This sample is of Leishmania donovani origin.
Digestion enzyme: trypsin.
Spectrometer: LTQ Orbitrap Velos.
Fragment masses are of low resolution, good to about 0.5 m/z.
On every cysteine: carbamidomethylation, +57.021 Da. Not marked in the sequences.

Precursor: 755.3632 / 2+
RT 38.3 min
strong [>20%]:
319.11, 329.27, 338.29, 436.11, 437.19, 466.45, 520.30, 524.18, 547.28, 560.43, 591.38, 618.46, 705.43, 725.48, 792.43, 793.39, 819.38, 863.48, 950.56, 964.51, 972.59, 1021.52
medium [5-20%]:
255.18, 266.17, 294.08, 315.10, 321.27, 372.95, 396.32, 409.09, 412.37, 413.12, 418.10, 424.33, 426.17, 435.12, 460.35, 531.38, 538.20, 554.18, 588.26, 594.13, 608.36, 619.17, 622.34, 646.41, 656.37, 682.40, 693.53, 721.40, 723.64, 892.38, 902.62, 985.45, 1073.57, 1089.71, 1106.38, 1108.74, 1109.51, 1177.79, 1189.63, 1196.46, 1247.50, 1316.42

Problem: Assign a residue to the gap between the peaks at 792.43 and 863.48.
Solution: A residue mass of 71.04, that of alanine (A), matches the observed gap of 71.05.

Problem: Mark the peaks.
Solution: y11 = 1021.52; y9 = 863.48; y5 = 547.28; y6 = 618.46; y8 = 792.43; b6 = 560.43; y10 = 950.56; y7 = 705.43; b14-NH3 = 1247.50; b10 = 892.38; b3 = 315.10

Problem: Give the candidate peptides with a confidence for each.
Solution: ANESSASASSATEAVK
Certainty: 0.99
Not ruled out: none close

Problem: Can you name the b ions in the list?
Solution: b3, b6 and b10.

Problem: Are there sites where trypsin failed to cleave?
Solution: The peptide contains none.

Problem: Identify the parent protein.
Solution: Hypothetical_protein_conserved (CGC20_15030, A0A3S7X9K2), residues 75 to 90.